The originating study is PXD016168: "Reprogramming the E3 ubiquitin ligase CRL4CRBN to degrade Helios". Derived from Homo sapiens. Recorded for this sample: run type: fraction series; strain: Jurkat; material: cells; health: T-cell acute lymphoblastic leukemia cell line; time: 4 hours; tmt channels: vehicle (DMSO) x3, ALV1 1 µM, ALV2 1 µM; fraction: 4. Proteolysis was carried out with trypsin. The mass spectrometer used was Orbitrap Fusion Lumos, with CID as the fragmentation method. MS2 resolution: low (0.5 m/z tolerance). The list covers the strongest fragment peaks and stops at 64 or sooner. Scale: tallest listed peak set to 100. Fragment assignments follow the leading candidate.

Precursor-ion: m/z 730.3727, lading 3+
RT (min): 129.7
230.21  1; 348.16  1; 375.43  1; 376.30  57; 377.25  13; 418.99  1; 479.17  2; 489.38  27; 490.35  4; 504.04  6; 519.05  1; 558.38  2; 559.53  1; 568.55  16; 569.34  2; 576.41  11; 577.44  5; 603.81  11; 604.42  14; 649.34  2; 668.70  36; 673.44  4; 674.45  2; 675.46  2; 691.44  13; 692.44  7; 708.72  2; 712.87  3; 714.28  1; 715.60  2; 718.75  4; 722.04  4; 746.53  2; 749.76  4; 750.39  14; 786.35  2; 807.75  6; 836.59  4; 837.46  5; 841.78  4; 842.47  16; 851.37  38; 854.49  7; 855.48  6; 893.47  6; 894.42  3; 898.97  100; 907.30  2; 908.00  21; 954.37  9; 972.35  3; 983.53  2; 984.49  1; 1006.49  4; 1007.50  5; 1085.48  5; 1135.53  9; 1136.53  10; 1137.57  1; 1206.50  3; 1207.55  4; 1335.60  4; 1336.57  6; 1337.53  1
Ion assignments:
- 376.30: y1
- 489.38: y2
- 576.41: y3
- 691.44: y4
- 854.49: y5
- 983.53: y6
- 649.34: b3
- 893.47: b5
- 1006.49: b6
- 1135.53: b7
- 568.55: b7++
- 1206.50: b8
- 603.81: b8++
- 1335.60: b9
- 668.70: b9++
- 851.37: b12++
- 673.44: y4-H2O
- 836.59: y5-H2O
- 837.46: y5-NH3
- 377.25: y1 M+1
- 490.35: y2 M+1
- 577.44: y3 M+1
- 692.44: y4 M+1
- 894.42: b5 M+1
- 984.49: y6 M+1
Proposed peptide: (+229.16)-QQYDELEAEYDSLK(+229.16)
Conf.: near certain
Mods: a TMT 6/10/11-plex tag on the N-terminus and a TMT 6/10/11-plex tag on K14
Molecular formula: C91[13C]8H151N19[15N]2O34
Theoretical neutral mass: 2188.0941 Da
Matched intensity: 52%
Organism: Homo sapiens
Measured neutral mass: 2188.096 Da
Order taken from the database: Q1-Y3, D4-E5